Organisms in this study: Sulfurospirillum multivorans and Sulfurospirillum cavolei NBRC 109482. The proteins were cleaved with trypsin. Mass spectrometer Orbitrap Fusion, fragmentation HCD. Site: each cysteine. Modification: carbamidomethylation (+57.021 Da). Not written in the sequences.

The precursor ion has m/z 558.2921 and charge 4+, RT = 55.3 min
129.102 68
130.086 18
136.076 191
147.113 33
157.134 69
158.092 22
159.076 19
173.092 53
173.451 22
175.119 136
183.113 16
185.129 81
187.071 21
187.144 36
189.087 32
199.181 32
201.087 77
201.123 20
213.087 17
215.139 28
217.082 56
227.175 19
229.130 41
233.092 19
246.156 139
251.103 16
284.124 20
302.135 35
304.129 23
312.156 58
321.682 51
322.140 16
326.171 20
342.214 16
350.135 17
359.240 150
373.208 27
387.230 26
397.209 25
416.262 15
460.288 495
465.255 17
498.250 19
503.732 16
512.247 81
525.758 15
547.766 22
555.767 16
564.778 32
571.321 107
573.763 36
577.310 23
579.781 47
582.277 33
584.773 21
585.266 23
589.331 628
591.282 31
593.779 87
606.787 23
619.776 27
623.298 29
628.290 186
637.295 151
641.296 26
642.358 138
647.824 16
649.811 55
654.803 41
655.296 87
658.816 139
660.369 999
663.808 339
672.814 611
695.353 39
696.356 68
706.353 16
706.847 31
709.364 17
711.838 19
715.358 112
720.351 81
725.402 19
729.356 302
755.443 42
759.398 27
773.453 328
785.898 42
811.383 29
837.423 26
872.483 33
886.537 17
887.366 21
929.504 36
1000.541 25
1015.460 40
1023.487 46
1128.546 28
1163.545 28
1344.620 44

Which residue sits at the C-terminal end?
That is arginine (R).

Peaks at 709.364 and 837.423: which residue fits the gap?
The step is 128.059; glutamine (Q) has residue mass 128.059 and matches it.

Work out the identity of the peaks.
175.119 = y1 +R | 246.156 = y2 +A | 359.240 = y3 +I | 460.288 = y4 +T | 589.331 = y5 +E | 660.369 = y6 +A | 773.453 = y7 +I | 387.230 = y7^2 | 886.537 = y8 +I | 217.082 = b2 +DT | 709.364 = b6 | 837.423 = b7 +Q | 1023.487 = b9 +GE | 512.247 = b9^2 | 593.779 = b10^2 +Y | 637.295 = b11^2 +S | 1344.620 = b12 +A | 672.814 = b12^2 | 729.356 = b13^2 +I | 785.898 = b14^2 +I | 158.092 = y1-17 | 229.130 = y2-17 | 342.214 = y3-17 | 571.321 = y5-18 | 642.358 = y6-18 | 321.682 = y6-18^2 | 755.443 = y7-18 | 312.156 = b3-18 | 577.310 = b5-18 | 503.732 = b9-17^2 | 584.773 = b10-18^2 | 585.266 = b10-17^2 | 628.290 = b11-18^2 | 663.808 = b12-18^2 | 720.351 = b13-18^2 | 189.087 = a2 | 157.134 = internal-AI-28 | 159.076 = internal-SA | 173.092 = internal-AE-28 | 185.129 = internal-AI | 187.071 = internal-GE | 187.144 = internal-TI-28 | 199.181 = internal-II-28 | 201.087 = internal-AE | 215.139 = internal-TI | 227.175 = internal-II | 233.092 = internal-YS-18 | 251.103 = internal-YS | 284.124 = internal-AET-18 | 302.135 = internal-AET | 304.129 = internal-YSA-18 | 322.140 = internal-YSA | 350.135 = internal-GEY | 136.076 = imm(Y)

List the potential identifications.
DTIKHNQGEYSAIIAETIAR (99%)

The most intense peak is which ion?
The peak at m/z 660.369 belongs to y6, i.e. the last 6 residues (AETIAR), charge 1+.